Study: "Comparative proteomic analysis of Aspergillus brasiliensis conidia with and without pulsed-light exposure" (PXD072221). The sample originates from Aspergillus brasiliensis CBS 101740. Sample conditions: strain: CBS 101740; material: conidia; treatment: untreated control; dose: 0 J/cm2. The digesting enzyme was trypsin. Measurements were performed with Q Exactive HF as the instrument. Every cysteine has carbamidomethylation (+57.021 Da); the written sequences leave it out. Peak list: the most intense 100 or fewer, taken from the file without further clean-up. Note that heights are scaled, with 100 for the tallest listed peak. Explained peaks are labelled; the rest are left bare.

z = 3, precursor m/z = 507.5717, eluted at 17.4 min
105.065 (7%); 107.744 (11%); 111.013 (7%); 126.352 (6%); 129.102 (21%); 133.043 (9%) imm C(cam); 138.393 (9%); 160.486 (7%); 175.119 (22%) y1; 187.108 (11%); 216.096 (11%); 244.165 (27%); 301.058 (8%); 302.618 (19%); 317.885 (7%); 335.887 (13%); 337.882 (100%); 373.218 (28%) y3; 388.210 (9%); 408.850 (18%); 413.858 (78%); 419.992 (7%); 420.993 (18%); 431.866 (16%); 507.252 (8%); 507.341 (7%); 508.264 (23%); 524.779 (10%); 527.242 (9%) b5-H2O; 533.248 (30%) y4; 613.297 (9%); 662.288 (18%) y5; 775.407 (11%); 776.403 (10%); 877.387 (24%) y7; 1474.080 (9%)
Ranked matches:
* ETVNTVSQECPTR (strong, 90%)
Molecular formula: C60H101N19O25S; Calculated mass: 1519.6937 Da; Bonds covered: 5 of 12; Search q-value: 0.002; Taxon: Aspergillus brasiliensis; Observed mass: 1519.693 Da; Order taken from the database: E1-V6, S7-Q8, P11-T12